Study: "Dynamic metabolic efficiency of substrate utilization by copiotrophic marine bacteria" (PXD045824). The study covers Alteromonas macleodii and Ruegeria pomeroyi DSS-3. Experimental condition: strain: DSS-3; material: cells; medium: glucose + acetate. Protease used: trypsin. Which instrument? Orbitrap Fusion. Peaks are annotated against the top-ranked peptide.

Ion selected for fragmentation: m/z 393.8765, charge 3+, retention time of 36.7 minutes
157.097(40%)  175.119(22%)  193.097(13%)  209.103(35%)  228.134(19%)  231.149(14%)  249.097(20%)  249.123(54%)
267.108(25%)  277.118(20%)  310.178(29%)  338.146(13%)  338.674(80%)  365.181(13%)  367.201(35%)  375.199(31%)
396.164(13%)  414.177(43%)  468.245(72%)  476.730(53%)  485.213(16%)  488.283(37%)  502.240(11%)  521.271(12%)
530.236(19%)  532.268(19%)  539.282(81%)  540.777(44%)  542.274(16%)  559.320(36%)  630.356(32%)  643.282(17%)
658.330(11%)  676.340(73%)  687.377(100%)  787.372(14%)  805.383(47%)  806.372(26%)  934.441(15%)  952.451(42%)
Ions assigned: 310.178 = y2; 367.201 = y3; 468.245 = y4; 539.282 = y5; 676.340 = y6; 338.674 = y6(2+); 805.383 = y7; 952.451 = y8; 476.730 = y8(2+); 540.777 = y9(2+); 521.271 = y5-H2O; 658.330 = y6-H2O; 787.372 = y7-H2O; 934.441 = y8-H2O; 532.268 = y9-NH3(2+); 209.103 = internal-HA; 249.097 = internal-EH-H2O; 249.123 = internal-FE-CO; 267.108 = internal-EH; 277.118 = internal-FE; 338.146 = internal-EHA; 396.164 = internal-FEH-H2O; 414.177 = internal-FEH; 485.213 = internal-FEHA; 542.274 = internal-KFEH
Top hit: VKFEHATGYK (99%)
Mods: none | Elemental formula: C55H82N14O15 | Precursor error: -0.6 ppm | Share of listed intensity explained: 67% | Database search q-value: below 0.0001 | From protein: Bmp family protein (SPO0648, Q5LVQ2) | Species: Ruegeria pomeroyi | Measured neutral mass: 1178.608 Da | Order not fixed by the main ion series: Y9-K10